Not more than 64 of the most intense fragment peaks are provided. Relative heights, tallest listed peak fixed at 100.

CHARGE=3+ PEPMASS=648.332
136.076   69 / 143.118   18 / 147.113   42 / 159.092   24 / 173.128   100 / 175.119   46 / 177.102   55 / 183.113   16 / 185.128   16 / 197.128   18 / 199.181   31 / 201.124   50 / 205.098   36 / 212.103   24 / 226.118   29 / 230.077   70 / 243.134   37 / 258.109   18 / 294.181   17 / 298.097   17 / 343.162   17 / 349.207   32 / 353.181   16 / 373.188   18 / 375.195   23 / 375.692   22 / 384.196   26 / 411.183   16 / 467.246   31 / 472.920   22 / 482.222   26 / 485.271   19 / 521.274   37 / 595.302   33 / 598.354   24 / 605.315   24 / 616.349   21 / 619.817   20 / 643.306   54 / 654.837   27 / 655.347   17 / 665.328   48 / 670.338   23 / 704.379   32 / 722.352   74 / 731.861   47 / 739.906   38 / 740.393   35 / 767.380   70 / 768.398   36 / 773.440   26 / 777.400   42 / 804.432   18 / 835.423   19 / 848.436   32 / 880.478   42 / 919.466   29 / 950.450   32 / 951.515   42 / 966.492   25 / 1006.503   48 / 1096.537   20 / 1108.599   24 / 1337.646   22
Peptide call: HC(+57.02)LALTALLDLGGSPNYK (confidence 90%)
Mods: carbamidomethylation on C2
Cleavages seen: 12 of 17
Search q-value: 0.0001
Protein match: SH3 and multiple ankyrin repeat domains protein 1 (Shank1, D3YZU1)
Location: 259-276
Measured neutral mass: 1941.974 Da
Fragment assignments: [(136.076, "immonium Y"), (147.113, "y1"), (298.097, "b2"), (343.162, "int(DLGG)"), (375.195, "b7-18^2"), (384.196, "b7^2"), (411.183, "b3"), (482.222, "b4"), (521.274, "y4"), (595.302, "b5"), (665.328, "y6"), (722.352, "y7"), (767.380, "b7"), (835.423, "y8"), (880.478, "b8"), (950.450, "y9"), (1108.599, "b10")]

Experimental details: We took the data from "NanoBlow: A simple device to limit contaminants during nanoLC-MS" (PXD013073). Source organism: Mus musculus. Experimental condition: material: brain tryptic digest; dose: 100 ng peptide injected. Digestion: trypsin. Instrument: Q Exactive (fragmentation by HCD).